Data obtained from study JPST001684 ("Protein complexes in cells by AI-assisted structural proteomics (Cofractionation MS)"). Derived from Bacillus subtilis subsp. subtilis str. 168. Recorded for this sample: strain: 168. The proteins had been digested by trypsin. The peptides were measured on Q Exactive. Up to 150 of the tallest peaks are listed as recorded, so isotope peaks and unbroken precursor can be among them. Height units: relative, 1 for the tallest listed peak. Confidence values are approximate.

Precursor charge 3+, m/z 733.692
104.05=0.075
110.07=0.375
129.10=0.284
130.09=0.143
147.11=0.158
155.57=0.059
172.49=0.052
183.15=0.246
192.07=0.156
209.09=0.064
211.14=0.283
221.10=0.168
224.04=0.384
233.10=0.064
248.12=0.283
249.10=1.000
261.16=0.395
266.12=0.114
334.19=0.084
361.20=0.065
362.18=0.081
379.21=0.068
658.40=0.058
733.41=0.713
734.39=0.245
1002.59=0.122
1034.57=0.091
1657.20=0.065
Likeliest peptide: QHIGEMIEENHHLQLENK (confidence 60%); or anything else (confidence 40%)
Observed mass: 2198.054 Da
Labelled peaks: b2-NH3 (249.10) | y2 (261.16) | imm(H) (110.07) | y1-H2O (129.10) | b2-H2O (248.12) | y1 (147.11) | y1-NH3 (130.09) | b2 (266.12) | b3-NH3 (362.18) | imm(M) (104.05) | b3 (379.21) | b3-H2O (361.20)